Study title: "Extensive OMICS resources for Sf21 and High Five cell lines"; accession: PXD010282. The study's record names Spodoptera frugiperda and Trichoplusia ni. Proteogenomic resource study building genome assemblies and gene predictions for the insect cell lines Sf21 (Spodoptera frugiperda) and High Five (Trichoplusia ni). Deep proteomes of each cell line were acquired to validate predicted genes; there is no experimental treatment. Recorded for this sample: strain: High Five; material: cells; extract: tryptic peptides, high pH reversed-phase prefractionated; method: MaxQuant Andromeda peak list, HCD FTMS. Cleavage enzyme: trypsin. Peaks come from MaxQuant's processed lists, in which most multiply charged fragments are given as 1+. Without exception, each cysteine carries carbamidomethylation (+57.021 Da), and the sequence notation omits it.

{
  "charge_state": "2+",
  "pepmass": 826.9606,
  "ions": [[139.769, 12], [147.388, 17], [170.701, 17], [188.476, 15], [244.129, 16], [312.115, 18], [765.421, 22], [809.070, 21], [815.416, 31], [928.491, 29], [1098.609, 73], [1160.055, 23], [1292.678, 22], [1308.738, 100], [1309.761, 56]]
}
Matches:
1) DKTPLGILFGHEIGR, probability 90%
Mods: none
Chemical formula: C75H121N21O21
Monoisotopic mass: 1651.9046 Da
Explained intensity: 53%
Organism: Trichoplusia ni
Precursor neutral mass: 1651.907 Da
Order not shown by the fragments: D1-K2, P4-L5, G6-I7, F9-R15
Assignments:
ion	m/z
b2	244.129
y7	815.416
y8	928.491
y10	1098.609
y12	1308.738